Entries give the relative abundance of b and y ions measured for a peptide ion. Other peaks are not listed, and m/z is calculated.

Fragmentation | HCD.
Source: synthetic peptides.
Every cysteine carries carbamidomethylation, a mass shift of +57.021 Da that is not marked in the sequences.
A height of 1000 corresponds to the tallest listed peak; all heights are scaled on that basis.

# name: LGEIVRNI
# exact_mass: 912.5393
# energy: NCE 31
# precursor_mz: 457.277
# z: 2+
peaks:
1. 132.102 : 150 (y1)
2. 171.113 : 210 (b2)
3. 300.155 : 230 (b3)
4. 391.730 : 40 (b7 2+)
5. 400.735 : 250 (y7 2+)
6. 402.246 : 120 (y3)
7. 501.314 : 480 (y4)
8. 614.398 : 360 (y5)
9. 668.409 : 40 (b6)
10. 743.441 : 290 (y6)
11. 782.452 : 90 (b7)
12. 800.462 : 1000 (y7)

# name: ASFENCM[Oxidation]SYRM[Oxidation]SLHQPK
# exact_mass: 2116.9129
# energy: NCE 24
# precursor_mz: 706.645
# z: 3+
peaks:
1. 159.076 : 154 (b2)
2. 244.166 : 128 (y2)
3. 306.145 : 51 (b3)
4. 435.187 : 77 (b4)
5. 506.771 : 64 (y8 2+)
6. 509.283 : 64 (y4)
7. 588.303 : 64 (y9 2+)
8. 631.750 : 141 (b10 2+)
9. 705.337 : 141 (y11 2+)
10. 785.352 : 295 (y12 2+)
11. 842.374 : 924 (y13 2+)
12. 873.855 : 64 (b14 2+)
13. 906.895 : 1000 (y14 2+)
14. 937.885 : 90 (b15 2+)
15. 980.429 : 616 (y15 2+)
16. 1023.945 : 103 (y16 2+)

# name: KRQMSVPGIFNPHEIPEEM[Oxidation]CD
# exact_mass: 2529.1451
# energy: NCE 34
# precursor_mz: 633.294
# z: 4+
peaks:
1. 134.045 : 240 (y1)
2. 285.203 : 60 (b2)
3. 294.075 : 1000 (y2)
4. 316.171 : 60 (b5 2+)
5. 365.705 : 160 (b6 2+)
6. 413.262 : 40 (b3)
7. 414.231 : 20 (b7 2+)
8. 441.111 : 90 (y3)
9. 442.742 : 60 (b8 2+)
10. 499.284 : 80 (b9 2+)
11. 541.280 : 80 (b14 3+)
12. 544.302 : 70 (b4)
13. 572.818 : 30 (b10 2+)
14. 578.975 : 70 (b15 3+)
15. 629.840 : 80 (b11 2+)
16. 631.334 : 180 (b5)
17. 678.366 : 40 (b12 2+)
18. 730.403 : 580 (b6)
19. 746.896 : 100 (b13 2+)
20. 796.249 : 40 (y6)
21. 811.417 : 300 (b14 2+)
22. 867.959 : 160 (b15 2+)
23. 884.477 : 90 (b8)
24. 981.007 : 50 (b17 2+)
25. 997.561 : 50 (b9)
26. 1045.528 : 30 (b18 2+)
27. 1258.672 : 70 (b11)

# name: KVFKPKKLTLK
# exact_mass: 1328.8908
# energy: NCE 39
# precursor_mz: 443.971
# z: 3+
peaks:
1. 147.113 : 1000 (y1)
2. 260.197 : 308 (y2)
3. 361.245 : 308 (y3)
4. 414.289 : 308 (y7 2+)
5. 474.329 : 385 (y4)
6. 478.337 : 154 (y8 2+)
7. 602.424 : 308 (y5)
8. 730.519 : 154 (y6)
9. 827.571 : 846 (y7)
10. 955.666 : 77 (y8)

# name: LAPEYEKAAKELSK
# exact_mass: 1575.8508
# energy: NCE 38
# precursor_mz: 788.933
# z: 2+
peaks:
1. 147.113 : 450 (y1)
2. 185.128 : 200 (b2)
3. 234.145 : 1000 (y2)
4. 282.181 : 30 (b3)
5. 347.229 : 440 (y3)
6. 411.224 : 60 (b4)
7. 437.771 : 60 (y8 2+)
8. 476.271 : 310 (y4)
9. 487.253 : 30 (b9 2+)
10. 502.293 : 50 (y9 2+)
11. 583.824 : 210 (y10 2+)
12. 604.366 : 320 (y5)
13. 648.346 : 130 (y11 2+)
14. 675.404 : 400 (y6)
15. 696.872 : 550 (y12 2+)
16. 732.391 : 50 (y13 2+)
17. 746.441 : 640 (y7)
18. 874.536 : 460 (y8)
19. 902.462 : 50 (b8)
20. 973.499 : 30 (b9)
21. 1003.578 : 270 (y9)
22. 1166.642 : 340 (y10)
23. 1295.684 : 120 (y11)
24. 1392.737 : 100 (y12)

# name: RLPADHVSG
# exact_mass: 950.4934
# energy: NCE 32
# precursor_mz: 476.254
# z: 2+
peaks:
1. 163.071 : 50 (y2)
2. 262.140 : 30 (y3)
3. 270.192 : 20 (b2)
4. 345.688 : 1000 (b6 2+)
5. 395.222 : 120 (b7 2+)
6. 438.282 : 20 (b4)
7. 438.738 : 120 (b8 2+)
8. 553.309 : 970 (b5)
9. 690.368 : 490 (b6)

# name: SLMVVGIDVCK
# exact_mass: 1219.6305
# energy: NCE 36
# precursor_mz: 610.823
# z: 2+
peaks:
1. 147.113 : 80 (y1)
2. 201.123 : 1000 (b2)
3. 307.143 : 890 (y2)
4. 332.164 : 600 (b3)
5. 406.212 : 330 (y3)
6. 431.232 : 120 (b4)
7. 521.239 : 370 (y4)
8. 634.323 : 120 (y5)
9. 691.344 : 760 (y6)
10. 790.413 : 770 (y7)
11. 889.481 : 310 (y8)
12. 1020.522 : 150 (y9)

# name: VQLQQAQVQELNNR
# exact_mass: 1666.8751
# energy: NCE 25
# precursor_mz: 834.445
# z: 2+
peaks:
1. 175.119 : 100 (y1)
2. 228.134 : 900 (b2)
3. 289.162 : 160 (y2)
4. 341.218 : 420 (b3)
5. 403.205 : 470 (y3)
6. 469.277 : 280 (b4)
7. 516.289 : 370 (y4)
8. 597.336 : 320 (b5)
9. 600.310 : 70 (y10 2+)
10. 645.331 : 490 (y5)
11. 664.339 : 190 (y11 2+)
12. 668.373 : 390 (b6)
13. 720.881 : 730 (y12 2+)
14. 773.390 : 1000 (y6)
15. 784.911 : 120 (y13 2+)
16. 796.431 : 250 (b7)
17. 872.458 : 680 (y7)
18. 895.500 : 410 (b8)
19. 1000.517 : 750 (y8)
20. 1023.558 : 130 (b9)
21. 1071.554 : 930 (y9)
22. 1152.601 : 140 (b10)
23. 1199.613 : 810 (y10)
24. 1265.685 : 150 (b11)
25. 1327.671 : 380 (y11)
26. 1379.728 : 40 (b12)
27. 1440.755 : 340 (y12)